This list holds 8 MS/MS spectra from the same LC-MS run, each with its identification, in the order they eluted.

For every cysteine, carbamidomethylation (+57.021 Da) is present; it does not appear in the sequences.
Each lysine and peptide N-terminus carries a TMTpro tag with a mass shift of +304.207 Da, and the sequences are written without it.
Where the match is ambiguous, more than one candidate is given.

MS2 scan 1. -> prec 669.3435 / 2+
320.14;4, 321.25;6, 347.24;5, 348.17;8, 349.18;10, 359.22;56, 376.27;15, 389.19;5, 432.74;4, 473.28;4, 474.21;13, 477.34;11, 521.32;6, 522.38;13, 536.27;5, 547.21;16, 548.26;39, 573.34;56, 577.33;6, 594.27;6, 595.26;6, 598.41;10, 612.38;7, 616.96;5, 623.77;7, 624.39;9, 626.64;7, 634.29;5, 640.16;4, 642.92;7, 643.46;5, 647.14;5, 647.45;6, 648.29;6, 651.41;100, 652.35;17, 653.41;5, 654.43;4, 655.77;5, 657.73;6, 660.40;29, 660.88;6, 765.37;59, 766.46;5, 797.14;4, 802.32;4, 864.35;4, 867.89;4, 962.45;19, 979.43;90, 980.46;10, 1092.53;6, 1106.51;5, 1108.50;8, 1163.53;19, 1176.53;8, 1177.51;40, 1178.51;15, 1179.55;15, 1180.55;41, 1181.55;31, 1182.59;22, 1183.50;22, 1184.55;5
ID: ACGGDVDLAR
Confidence: 99%
Alternative assignments: none in contention
Modifications: only the fixed ones
Measured neutral mass: 1336.672 Da
Peak identities: y3 +LAR = 359.22, y4 +D = 474.21, y5 +V = 573.34, y8 +GGD = 802.32, y9 +C = 962.45, b1 +A = 376.27, b2 +C = 536.27, b5 +GGD = 765.37, b6 +V = 864.35, b7 +D = 979.43, b8 +L = 1092.53, b9 +A = 1163.53, a1 = 348.17, prec-H2O++ = 660.40, b5 isotope = 766.46, b7 isotope = 980.46

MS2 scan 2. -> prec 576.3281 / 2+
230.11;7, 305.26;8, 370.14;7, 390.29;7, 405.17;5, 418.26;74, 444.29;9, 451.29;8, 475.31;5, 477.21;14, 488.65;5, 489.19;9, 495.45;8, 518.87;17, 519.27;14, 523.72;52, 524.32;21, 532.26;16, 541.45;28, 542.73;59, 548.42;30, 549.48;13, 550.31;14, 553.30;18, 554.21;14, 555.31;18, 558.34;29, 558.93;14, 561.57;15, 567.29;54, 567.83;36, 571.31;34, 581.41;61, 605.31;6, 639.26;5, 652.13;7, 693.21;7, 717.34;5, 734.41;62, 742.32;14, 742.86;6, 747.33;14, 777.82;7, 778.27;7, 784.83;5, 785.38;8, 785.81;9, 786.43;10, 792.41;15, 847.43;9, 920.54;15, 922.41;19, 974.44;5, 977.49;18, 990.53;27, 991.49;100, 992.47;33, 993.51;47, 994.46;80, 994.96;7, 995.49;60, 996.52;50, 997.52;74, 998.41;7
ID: LYPNQGR
Confidence: 98%
Alternative assignments: none in contention
Modifications: only the fixed ones
Measured neutral mass: 1150.642 Da
Peak identities: y5 = 571.31, y6 +Y = 734.41, b1 +L = 418.26, b2 +Y = 581.41, b4 +PN = 792.41, b5 +Q = 920.54, b6 +G = 977.49, y6-NH3 = 717.34, a1 = 390.29, a2 or y5-H2O = 553.30, prec-H2O++ = 567.29

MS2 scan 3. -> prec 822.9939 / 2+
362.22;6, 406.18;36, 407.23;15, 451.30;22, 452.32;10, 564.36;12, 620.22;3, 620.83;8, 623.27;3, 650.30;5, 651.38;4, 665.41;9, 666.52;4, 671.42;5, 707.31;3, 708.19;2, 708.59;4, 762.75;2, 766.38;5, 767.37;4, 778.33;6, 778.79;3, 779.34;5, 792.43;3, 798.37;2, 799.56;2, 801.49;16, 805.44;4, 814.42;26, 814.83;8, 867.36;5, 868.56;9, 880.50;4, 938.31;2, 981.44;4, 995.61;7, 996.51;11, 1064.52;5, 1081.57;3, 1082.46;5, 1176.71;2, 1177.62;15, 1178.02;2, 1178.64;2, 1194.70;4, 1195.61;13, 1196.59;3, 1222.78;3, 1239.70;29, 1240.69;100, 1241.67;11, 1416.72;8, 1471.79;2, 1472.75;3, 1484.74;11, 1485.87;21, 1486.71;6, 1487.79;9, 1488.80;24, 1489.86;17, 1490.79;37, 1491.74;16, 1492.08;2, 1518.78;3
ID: TPFGATTTIK
Confidence: 99%
Alternative assignments: none in contention
Modifications: only the fixed ones
Measured neutral mass: 1643.973 Da
Peak identities: y1 +K = 451.30, y2 +I = 564.36, y3 +T = 665.41, y4 +T = 766.38, y7 +GAT = 995.61, y9 +PF = 1239.70, b1 +T = 406.18, b3 +PF = 650.30, b4 +G = 707.31, b5 +A = 778.33, b8 +TTT = 1081.57, b9 +I = 1194.70, b9-H2O = 1176.71, b9-NH3 = 1177.62, y3 isotope = 666.52

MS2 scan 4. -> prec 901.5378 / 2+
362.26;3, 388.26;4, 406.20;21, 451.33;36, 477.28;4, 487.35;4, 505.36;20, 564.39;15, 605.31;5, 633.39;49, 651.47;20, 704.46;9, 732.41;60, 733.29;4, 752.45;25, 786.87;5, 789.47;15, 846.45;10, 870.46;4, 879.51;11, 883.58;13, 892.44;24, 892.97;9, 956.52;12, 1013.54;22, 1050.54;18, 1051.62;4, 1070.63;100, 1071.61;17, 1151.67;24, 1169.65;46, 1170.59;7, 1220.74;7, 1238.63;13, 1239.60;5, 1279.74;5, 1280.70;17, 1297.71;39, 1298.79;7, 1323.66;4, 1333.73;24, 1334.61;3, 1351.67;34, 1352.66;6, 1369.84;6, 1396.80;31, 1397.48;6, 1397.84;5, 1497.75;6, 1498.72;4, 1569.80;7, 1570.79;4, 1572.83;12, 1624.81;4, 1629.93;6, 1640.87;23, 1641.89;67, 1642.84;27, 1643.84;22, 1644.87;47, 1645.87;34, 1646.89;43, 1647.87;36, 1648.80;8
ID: TVQVGGGFTSLK
Confidence: 99%
Alternative assignments: none in contention
Modifications: only the fixed ones
Measured neutral mass: 1801.061 Da
Peak identities: y1 +K = 451.33, y2 +L = 564.39, y3 +S = 651.47, y4 +T = 752.45, y6 +GF = 956.52, y7 +G = 1013.54, y8 +G = 1070.63, y9 +V = 1169.65, y10 +Q = 1297.71, y11 +V = 1396.80, b1 +T = 406.20, b2 +V = 505.36, b3 +Q = 633.39, b4 +V = 732.41, b5 +G = 789.47, b6 +G = 846.45, b8 +GF = 1050.54, b10 +TS = 1238.63, b11 +L = 1351.67, y10-H2O = 1279.74, y10-NH3 = 1280.70, b2-H2O = 487.35, b10-H2O = 1220.74, b11-H2O = 1333.73, a2 = 477.28, a3 = 605.31, a4 = 704.46, a11 = 1323.66, b9 or y9-H2O = 1151.67, prec-H2O++ = 892.44, b4 isotope = 733.29, b8 isotope = 1051.62, y8 isotope = 1071.61, y9 isotope = 1170.59, b10 isotope = 1239.60, y10 isotope = 1298.79, b11 isotope = 1352.66

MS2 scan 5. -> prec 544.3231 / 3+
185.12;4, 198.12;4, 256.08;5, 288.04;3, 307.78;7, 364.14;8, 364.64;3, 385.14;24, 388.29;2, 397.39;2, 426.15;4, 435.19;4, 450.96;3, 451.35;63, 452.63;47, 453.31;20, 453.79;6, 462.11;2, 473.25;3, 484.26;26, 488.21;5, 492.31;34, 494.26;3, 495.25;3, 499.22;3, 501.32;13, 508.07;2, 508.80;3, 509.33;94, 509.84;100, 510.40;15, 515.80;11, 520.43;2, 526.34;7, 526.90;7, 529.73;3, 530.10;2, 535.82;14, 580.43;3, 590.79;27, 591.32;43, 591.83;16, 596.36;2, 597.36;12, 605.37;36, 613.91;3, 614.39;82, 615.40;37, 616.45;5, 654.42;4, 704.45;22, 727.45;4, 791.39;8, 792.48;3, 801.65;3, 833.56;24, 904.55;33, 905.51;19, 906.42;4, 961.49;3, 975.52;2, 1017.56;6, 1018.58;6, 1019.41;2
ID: ELDELLYK
Confidence: 98%
Alternative assignments: none in contention
Modifications: only the fixed ones
Measured neutral mass: 1629.947 Da
Peak identities: y1 +K = 451.35, y2 +Y = 614.39, y3 +L = 727.45, y3++ = 364.14, b4 = 791.39, b5 +L = 904.55, b5++ = 452.63, b6 +L = 1017.56, b6++ = 509.33, b7++ +Y = 591.32, y2-H2O = 596.36, y2-NH3 = 597.36, y2 isotope = 615.40, b4 isotope = 792.48, b5 isotope = 905.51

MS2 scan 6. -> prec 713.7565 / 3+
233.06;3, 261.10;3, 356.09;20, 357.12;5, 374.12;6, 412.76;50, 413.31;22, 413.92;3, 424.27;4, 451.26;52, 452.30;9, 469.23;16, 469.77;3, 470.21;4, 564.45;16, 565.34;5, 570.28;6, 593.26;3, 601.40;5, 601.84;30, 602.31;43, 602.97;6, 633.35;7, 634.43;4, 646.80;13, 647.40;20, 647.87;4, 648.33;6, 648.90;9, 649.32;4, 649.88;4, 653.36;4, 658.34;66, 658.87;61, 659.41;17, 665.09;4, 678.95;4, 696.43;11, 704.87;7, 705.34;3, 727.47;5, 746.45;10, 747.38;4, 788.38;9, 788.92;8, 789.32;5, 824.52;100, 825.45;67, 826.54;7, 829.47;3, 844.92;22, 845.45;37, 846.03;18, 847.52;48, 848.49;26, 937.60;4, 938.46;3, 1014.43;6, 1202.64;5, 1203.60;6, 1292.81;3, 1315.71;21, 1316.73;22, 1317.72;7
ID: TAGVLTPEELPYLK
Confidence: 99%
Alternative assignments: none in contention
Modifications: only the fixed ones
Measured neutral mass: 2138.248 Da
Peak identities: y1 +K = 451.26, y2 +L = 564.45, y3 +Y = 727.47, y4 +P = 824.52, y4++ = 412.76, y5 +L = 937.60, y5++ = 469.23, y8 +PEE = 1292.81, y8++ = 646.80, b4 = 633.35, b5 +L = 746.45, b6 +T = 847.52, b9 +PEE = 1202.64, b9++ = 602.31, b10 +L = 1315.71, b10++ = 658.34, b12++ +PY = 788.38, b13++ +L = 845.45, b6-H2O = 829.47, y1 isotope = 452.30, y2 isotope = 565.34, b5 isotope = 747.38, y4 isotope = 825.45, b6 isotope = 848.49

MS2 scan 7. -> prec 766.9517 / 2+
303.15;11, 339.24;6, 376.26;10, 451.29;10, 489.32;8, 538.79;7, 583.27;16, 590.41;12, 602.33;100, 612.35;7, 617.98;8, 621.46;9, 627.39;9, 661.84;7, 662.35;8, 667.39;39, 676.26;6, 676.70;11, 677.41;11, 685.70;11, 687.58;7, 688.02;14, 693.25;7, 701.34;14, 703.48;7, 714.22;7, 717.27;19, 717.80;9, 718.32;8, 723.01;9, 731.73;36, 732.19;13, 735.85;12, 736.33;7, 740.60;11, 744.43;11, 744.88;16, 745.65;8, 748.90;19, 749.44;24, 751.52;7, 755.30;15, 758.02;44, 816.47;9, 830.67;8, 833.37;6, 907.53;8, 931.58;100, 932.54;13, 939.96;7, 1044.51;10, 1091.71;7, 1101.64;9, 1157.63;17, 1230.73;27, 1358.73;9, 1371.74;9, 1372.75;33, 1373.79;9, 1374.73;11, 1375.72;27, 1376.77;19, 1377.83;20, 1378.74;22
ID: ALTLLDGIEQR
Confidence: 99%
Alternative assignments: none in contention
Modifications: only the fixed ones
Measured neutral mass: 1531.889 Da
Peak identities: y2 +QR = 303.15, y5 +GIE = 602.33, y6 +D = 717.27, y9 +TLL = 1044.51, y10 +L = 1157.63, b1 +A = 376.26, b2 +L = 489.32, b3 +T = 590.41, b4 +L = 703.48, b5 +L = 816.47, b6 +D = 931.58, b8 +GI = 1101.64, b9 +E = 1230.73, b10 +Q = 1358.73, prec-H2O++ = 758.02, b6 isotope = 932.54

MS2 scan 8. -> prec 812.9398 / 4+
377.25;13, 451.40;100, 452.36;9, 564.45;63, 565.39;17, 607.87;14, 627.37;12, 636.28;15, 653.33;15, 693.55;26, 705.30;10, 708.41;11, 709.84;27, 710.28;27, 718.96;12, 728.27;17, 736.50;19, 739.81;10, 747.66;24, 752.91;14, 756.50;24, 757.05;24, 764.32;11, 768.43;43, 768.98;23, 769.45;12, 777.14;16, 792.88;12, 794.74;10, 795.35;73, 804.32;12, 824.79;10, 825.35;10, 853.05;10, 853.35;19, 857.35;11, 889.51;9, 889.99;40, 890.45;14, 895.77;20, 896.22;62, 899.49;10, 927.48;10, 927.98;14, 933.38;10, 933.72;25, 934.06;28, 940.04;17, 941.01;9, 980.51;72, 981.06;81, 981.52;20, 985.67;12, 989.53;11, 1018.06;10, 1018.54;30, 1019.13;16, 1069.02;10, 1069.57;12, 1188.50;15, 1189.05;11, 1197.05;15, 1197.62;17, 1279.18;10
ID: AAQVGCM[Oxidation]LATLVIETVGTQEYELK
Confidence: 90%
Alternative assignments: none in contention
Modifications: oxidation on M7
Measured neutral mass: 3247.730 Da
Peak identities: y1 +K = 451.40, y2 +L = 564.45, y3 +E = 693.55, y5 +EY = 985.67, y10++ = 736.50, b12++ = 768.43, b13++ +I = 825.35, b14++ +E = 889.51, b15++ +T = 940.04, b16++ +V = 989.53, b17++ +G = 1018.54, b16-H2O++ = 980.51, y7-NH3 or b20++ = 1197.62, y1 isotope = 452.36, y2 isotope = 565.39

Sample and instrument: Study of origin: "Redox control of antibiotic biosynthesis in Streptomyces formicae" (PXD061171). The sample was obtained from Streptomyces formicae. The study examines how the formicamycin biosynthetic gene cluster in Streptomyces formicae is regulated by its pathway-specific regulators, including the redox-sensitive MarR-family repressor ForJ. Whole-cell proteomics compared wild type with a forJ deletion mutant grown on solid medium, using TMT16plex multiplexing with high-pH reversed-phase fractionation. Biomass from SFM agar (5 days, cellophane) lysed in SDS, chloroform/methanol precipitation, trypsin digestion in SDC, TMT16plex labelling, pooled, high-pH reversed-phase fractionation, LC-MS/MS on Orbitrap Eclipse. Recorded for this sample: material: whole-cell biomass; medium: SFM agar; time: 5 days growth. Proteolytic enzyme: trypsin. Acquisition details: instrument Orbitrap Eclipse, fragmentation CID. Fragments were measured at unit resolution, so match them within 0.5 m/z.